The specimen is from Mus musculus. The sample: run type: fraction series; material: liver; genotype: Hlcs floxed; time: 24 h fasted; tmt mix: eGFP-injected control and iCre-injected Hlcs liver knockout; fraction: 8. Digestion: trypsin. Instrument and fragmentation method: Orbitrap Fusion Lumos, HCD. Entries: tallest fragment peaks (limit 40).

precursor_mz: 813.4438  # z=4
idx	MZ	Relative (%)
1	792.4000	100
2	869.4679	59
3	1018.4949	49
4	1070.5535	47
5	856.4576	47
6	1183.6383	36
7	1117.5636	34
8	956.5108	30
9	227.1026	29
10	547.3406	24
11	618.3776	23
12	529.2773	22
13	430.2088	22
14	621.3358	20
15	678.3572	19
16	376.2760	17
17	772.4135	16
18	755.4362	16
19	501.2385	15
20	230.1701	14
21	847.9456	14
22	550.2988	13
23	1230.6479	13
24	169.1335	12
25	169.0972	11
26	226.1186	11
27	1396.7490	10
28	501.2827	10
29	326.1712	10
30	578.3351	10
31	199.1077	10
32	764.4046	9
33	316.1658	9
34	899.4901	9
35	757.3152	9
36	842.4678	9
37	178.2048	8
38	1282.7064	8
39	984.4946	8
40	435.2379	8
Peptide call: HIADLAGNPEVILPVPAFNVINGGSHAGNK(tmt) (99%)
Molecular formula: C143[13C]4H233N40[15N]O42
Calculated mass: 3249.7461 Da
Backbone bonds with an ion: 20 of 29
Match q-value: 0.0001
Observed mass: 3249.746 Da
Residues the ladder does not order: H1-L5, P9-E10, L13-V15, P16-A17, G28-N29
Labelled peaks: 169.0972 -> internal PA, 199.1077 -> internal PE-CO, 227.1026 -> internal PE, 230.1701 -> intact tag, 316.1658 -> internal PAF, 326.1712 -> internal PEV, 376.2760 -> y1, 430.2088 -> internal PAFN, 501.2385 -> b10-NH3++, 529.2773 -> internal PAFNV, 547.3406 -> y3, 550.2988 -> b5, 618.3776 -> y4, 621.3358 -> b6, 678.3572 -> b7, 755.4362 -> y5, 764.4046 -> a8, 772.4135 -> y13++, 792.4000 -> b8, 842.4678 -> y6, 847.9456 -> y15-NH3++, 856.4576 -> y15++, 899.4901 -> y7, 956.5108 -> y8, 1018.4949 -> b10, 1070.5535 -> y9, 1117.5636 -> b11, 1183.6383 -> y10, 1230.6479 -> b12, 1282.7064 -> y11, 1396.7490 -> y12